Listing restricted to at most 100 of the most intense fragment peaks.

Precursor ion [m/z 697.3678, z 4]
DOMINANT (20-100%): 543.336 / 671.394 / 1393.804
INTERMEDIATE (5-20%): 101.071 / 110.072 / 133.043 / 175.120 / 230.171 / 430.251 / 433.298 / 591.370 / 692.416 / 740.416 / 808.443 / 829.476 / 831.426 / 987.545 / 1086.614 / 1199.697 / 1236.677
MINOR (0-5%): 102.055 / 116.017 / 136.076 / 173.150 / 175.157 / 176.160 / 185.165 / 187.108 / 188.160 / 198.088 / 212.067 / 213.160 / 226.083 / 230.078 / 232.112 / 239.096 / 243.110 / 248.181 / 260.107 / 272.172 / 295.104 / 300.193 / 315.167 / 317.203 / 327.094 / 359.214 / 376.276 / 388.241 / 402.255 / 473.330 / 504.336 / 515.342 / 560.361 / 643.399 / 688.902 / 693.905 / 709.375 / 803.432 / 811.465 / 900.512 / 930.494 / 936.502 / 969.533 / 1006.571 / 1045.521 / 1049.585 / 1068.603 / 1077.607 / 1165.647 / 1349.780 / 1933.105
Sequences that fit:
1) (+229.16)-EAIQC(+57.02)VDNNQSVLVSAHTSAGK(+229.16) 99%
Monoisotopic mass: 2785.4434 Da
Precursor error: -0.5 ppm
Bonds covered: 17 of 21
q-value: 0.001
Protein match: Exosome RNA helicase MTR4 (MTREX, P42285)
Observed mass: 2785.442 Da
Ion assignments: 543.336: b3, 671.394: b4, 430.251: b2, 230.171: whole tag, 692.416: y5, 591.370: y4, 831.426: b5, 987.545: y8, 829.476: y6, 133.043: imm C(cam), 110.072: imm H, 433.298: y2, 1199.697: y10, 1086.614: y9, 101.071: imm Q, 359.214: b1, 504.336: y3, 811.465: y6-H2O, 803.432: a5, 232.112: internal C(+57.02)V-CO, 1045.521: b7, 969.533: y8-H2O, 900.512: y7, 515.342: a3, 376.276: y1, 187.108: internal SV, 300.193: internal SVL, 1068.603: y9-H2O, 213.160: internal VL, 643.399: a4, 402.255: a2, 243.110: internal NQ, 185.165: internal VL-CO, 930.494: b6, 230.078: internal DN, 315.167: internal QSV, 102.055: imm E, 260.107: internal C(+57.02)V

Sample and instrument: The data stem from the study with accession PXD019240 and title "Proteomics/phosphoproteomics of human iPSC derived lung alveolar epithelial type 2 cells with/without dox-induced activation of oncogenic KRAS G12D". The biological source of the sample is Homo sapiens. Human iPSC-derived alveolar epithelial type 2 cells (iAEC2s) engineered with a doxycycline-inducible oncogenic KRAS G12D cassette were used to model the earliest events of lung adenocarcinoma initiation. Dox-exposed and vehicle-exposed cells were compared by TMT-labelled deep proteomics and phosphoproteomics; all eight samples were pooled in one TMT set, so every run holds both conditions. The sample: strain: iPSC line with NKX2-1 GFP and SFTPC tdTomato reporters; material: iPSC-derived alveolar epithelial type 2 cells; genotype: doxycycline-inducible KRAS G12D in AAVS1; extract: whole proteome; tmt mix: doxycycline vs vehicle. The protease used was trypsin. Spectra from Q Exactive HF-X. Charge deconvolution was applied to those fragments whose charge was readable.